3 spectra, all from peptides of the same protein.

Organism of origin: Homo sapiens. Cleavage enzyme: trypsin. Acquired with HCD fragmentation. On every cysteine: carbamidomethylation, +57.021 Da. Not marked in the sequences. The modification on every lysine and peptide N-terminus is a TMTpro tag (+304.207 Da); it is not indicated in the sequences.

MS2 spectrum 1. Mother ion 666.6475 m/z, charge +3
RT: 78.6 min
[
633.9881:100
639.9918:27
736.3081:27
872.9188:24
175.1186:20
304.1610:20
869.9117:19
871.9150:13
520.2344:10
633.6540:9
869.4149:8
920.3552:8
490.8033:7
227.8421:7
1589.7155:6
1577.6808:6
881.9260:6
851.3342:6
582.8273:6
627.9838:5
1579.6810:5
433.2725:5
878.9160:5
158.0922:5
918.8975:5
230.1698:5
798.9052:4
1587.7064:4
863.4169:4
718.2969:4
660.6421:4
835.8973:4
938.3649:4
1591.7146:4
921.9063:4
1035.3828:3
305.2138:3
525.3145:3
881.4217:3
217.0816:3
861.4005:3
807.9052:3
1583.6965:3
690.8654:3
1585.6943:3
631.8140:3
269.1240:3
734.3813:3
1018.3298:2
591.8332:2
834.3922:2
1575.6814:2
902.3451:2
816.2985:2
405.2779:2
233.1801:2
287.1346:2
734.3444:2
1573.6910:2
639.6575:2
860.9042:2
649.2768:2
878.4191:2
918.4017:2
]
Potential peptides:
1. QKDS[Phospho]DSESEER | near certain
Identified fragments:
[
633.9881:100 prec-H3PO4+++
639.9918:27 ?
736.3081:27 y6
872.9188:24 ?
175.1186:20 y1
304.1610:20 y2
869.9117:19 ?
871.9150:13 ?
520.2344:10 y4
633.6540:9 ?
869.4149:8 ?
920.3552:8 y8-H3PO4
490.8033:7 b3++
227.8421:7 ?
1589.7155:6 ?
1577.6808:6 ?
881.9260:6 ?
851.3342:6 y7
582.8273:6 b5-H3PO4++
627.9838:5 ?
1579.6810:5 ?
433.2725:5 b1
878.9160:5 ?
158.0922:5 y1-NH3
918.8975:5 ?
230.1698:5 ?
798.9052:4 b9-H3PO4++
1587.7064:4 ?
863.4169:4 b10-H3PO4++
718.2969:4 y6-H2O
660.6421:4 prec-H2O+++
835.8973:4 ?
938.3649:4 ?
1591.7146:4 ?
921.9063:4 ?
1035.3828:3 y9-H3PO4
305.2138:3 whole tag
525.3145:3 b4-H3PO4++
881.4217:3 ?
217.0816:3 internal SE
861.4005:3 ?
807.9052:3 ?
1583.6965:3 ?
690.8654:3 b7-H3PO4++
1585.6943:3 ?
631.8140:3 b5++
269.1240:3 ?
734.3813:3 b8-H3PO4++
1018.3298:2 y8
591.8332:2 ?
834.3922:2 ?
1575.6814:2 ?
902.3451:2 ?
816.2985:2 ?
405.2779:2 a1
233.1801:2 ?
287.1346:2 y2-NH3
734.3444:2 y10-H3PO4++
1573.6910:2 ?
639.6575:2 ?
860.9042:2 ?
649.2768:2 y5
878.4191:2 ?
918.4017:2 ?
]

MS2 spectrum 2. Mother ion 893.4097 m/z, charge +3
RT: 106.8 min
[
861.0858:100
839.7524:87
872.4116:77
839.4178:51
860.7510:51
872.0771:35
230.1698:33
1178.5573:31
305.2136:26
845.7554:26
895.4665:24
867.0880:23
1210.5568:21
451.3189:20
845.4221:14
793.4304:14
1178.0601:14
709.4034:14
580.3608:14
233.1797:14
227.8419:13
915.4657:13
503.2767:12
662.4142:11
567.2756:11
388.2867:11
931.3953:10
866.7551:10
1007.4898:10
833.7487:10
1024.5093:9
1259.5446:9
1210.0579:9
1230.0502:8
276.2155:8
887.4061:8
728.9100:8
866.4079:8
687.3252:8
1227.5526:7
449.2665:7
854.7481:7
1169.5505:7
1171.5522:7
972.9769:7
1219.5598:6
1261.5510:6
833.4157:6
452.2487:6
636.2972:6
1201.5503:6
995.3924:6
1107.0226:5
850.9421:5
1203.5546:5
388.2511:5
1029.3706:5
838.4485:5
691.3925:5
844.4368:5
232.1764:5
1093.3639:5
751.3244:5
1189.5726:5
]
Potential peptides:
1. M[Oxidation]DS[Phospho]DEDEKEGEEEK | near certain
Identified fragments:
[
861.0858:100 prec-H3PO4+++ iso1
839.7524:87 ?
872.4116:77 prec-CH4SO+++ iso1
839.4178:51 ?
860.7510:51 prec-H3PO4+++
872.0771:35 prec-CH4SO+++
230.1698:33 ?
1178.5573:31 ?
305.2136:26 whole tag
845.7554:26 ?
895.4665:24 y5
867.0880:23 ?
1210.5568:21 ?
451.3189:20 y1
845.4221:14 ?
793.4304:14 y8++
1178.0601:14 ?
709.4034:14 y3
580.3608:14 y2
233.1797:14 ?
227.8419:13 ?
915.4657:13 y10++
503.2767:12 b2-CH4SO
662.4142:11 ?
567.2756:11 b2
388.2867:11 ?
931.3953:10 ?
866.7551:10 ?
1007.4898:10 y6-NH3
833.7487:10 ?
1024.5093:9 y6
1259.5446:9 ?
1210.0579:9 ?
1230.0502:8 ?
276.2155:8 ?
887.4061:8 prec-H2O+++
728.9100:8 y7++
866.4079:8 ?
687.3252:8 ?
1227.5526:7 ?
449.2665:7 ?
854.7481:7 ?
1169.5505:7 ?
1171.5522:7 ?
972.9769:7 y11++
1219.5598:6 ?
1261.5510:6 ?
833.4157:6 ?
452.2487:6 b1
636.2972:6 b3-H3PO4
1201.5503:6 ?
995.3924:6 b6-H3PO4
1107.0226:5 ?
850.9421:5 y9++
1203.5546:5 ?
388.2511:5 ?
1029.3706:5 b6-CH4SO
838.4485:5 y4
691.3925:5 y3-H2O
844.4368:5 ?
232.1764:5 ?
1093.3639:5 b6
751.3244:5 b4-H3PO4
1189.5726:5 ?
]

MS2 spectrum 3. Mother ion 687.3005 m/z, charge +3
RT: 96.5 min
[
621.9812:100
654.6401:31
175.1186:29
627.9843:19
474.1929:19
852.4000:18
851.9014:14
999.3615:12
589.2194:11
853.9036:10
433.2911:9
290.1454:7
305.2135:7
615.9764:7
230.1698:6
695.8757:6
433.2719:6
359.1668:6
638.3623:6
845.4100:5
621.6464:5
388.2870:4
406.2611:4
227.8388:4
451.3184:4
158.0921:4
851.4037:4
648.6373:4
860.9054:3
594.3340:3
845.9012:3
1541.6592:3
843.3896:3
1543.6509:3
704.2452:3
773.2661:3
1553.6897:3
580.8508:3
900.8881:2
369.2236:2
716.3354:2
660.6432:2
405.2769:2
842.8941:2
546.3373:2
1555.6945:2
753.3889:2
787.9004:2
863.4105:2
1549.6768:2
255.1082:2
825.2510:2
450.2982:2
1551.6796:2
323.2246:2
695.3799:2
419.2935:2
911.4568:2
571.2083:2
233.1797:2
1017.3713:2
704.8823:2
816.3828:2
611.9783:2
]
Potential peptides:
1. QKPES[Phospho]DDDS[Phospho]DR | near certain
Identified fragments:
[
621.9812:100 ?
654.6401:31 prec-H3PO4+++
175.1186:29 y1
627.9843:19 ?
474.1929:19 y4-H3PO4
852.4000:18 ?
851.9014:14 ?
999.3615:12 ?
589.2194:11 y5-H3PO4
853.9036:10 ?
433.2911:9 b2++
290.1454:7 y2
305.2135:7 whole tag
615.9764:7 ?
230.1698:6 ?
695.8757:6 b7-H3PO4++
433.2719:6 b1
359.1668:6 y3-H3PO4
638.3623:6 b6-H3PO4++
845.4100:5 ?
621.6464:5 ?
388.2870:4 ?
406.2611:4 ?
227.8388:4 ?
451.3184:4 ?
158.0921:4 y1-NH3
851.4037:4 ?
648.6373:4 ?
860.9054:3 ?
594.3340:3 ?
845.9012:3 ?
1541.6592:3 ?
843.3896:3 ?
1543.6509:3 ?
704.2452:3 y6-H3PO4
773.2661:3 ?
1553.6897:3 ?
580.8508:3 b5-H3PO4++
900.8881:2 ?
369.2236:2 ?
716.3354:2 ?
660.6432:2 ?
405.2769:2 a1
842.8941:2 ?
546.3373:2 b4++
1555.6945:2 ?
753.3889:2 b8-H3PO4++
787.9004:2 ?
863.4105:2 ?
1549.6768:2 ?
255.1082:2 ?
825.2510:2 ?
450.2982:2 ?
1551.6796:2 ?
323.2246:2 ?
695.3799:2 ?
419.2935:2 ?
911.4568:2 ?
571.2083:2 ?
233.1797:2 ?
1017.3713:2 ?
704.8823:2 ?
816.3828:2 ?
611.9783:2 ?
]

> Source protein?
Protein IWS1 homolog (IWS1, Q96ST2).

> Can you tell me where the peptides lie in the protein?
QKDSDSESEER (90-100), QKPESDDDSDR (325-335), MDSDEDEKEGEEEK (375-388).

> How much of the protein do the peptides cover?
Together they cover 36 out of 819 residues (4%).